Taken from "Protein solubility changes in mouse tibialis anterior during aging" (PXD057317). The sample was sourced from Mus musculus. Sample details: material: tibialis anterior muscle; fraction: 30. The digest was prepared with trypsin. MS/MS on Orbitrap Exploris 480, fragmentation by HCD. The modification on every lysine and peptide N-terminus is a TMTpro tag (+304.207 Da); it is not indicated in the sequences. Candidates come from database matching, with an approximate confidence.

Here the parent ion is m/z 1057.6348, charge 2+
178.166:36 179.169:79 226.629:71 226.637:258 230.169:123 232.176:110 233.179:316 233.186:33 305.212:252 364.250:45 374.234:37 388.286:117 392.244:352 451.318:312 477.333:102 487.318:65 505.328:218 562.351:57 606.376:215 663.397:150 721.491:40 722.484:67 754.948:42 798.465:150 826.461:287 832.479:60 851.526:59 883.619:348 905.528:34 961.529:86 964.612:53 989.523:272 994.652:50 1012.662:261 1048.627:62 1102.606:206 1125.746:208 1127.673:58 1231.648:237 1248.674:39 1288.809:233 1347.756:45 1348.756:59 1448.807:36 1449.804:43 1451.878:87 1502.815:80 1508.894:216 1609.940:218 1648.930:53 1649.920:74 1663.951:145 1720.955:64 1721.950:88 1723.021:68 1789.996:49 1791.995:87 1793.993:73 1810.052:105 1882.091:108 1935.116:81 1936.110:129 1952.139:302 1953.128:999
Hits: {"SITGYYLEKK": 0.99}
Error: -2.6 ppm
Explained intensity: 56%
Cleavages seen: 9 of 9
Residues the ladder does not order: none
Ion assignments: 451.32 is y1, 883.62 is y2, 1012.66 is y3, 1125.75 is y4, 1288.81 is y5, 1451.88 is y6, 1508.89 is y7, 754.95 is y7 2+, 1609.94 is y8, 1723.02 is y9, 392.24 is b1, 505.33 is b2, 606.38 is b3, 663.40 is b4, 826.46 is b5, 989.52 is b6, 1102.61 is b7, 1231.65 is b8, 1663.95 is b9, 832.48 is b9 2+, 994.65 is y3-H2O, 487.32 is b2-H2O, 364.25 is a1, 477.33 is a2, 798.47 is a5, 961.53 is a6, 1048.63 is prec-H2O 2+, 562.35 is int(EK), 305.21 is cleaved tag